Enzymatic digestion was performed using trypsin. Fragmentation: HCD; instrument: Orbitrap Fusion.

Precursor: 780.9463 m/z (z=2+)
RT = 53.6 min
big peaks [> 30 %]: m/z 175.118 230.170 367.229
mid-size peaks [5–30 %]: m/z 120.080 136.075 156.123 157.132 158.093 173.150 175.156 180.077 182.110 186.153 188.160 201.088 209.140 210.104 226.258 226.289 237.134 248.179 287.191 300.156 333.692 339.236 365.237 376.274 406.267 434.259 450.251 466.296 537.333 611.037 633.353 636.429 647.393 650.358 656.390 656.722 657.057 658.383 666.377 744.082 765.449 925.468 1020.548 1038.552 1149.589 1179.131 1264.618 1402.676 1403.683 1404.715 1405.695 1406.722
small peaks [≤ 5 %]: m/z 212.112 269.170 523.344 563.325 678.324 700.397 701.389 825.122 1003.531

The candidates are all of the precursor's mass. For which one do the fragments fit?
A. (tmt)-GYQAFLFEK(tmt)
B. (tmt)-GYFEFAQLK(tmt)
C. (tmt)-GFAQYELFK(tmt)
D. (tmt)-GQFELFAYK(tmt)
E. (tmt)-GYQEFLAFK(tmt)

Answer: C, (tmt)-GFAQYELFK(tmt). b and y ion matches: 3 for A, 3 for B, 8 for C, 2 for D and 5 for E.

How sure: 0.99
Assigned peaks: 120.080 immonium F | 136.075 immonium Y | 230.170 intact tag | 287.191 b1 | 376.274 y1 | 406.267 a2 | 434.259 b2 | 523.344 y2 | 633.353 b4 | 636.429 y3 | 925.468 b6 | 1020.548 b7-H2O | 1038.552 b7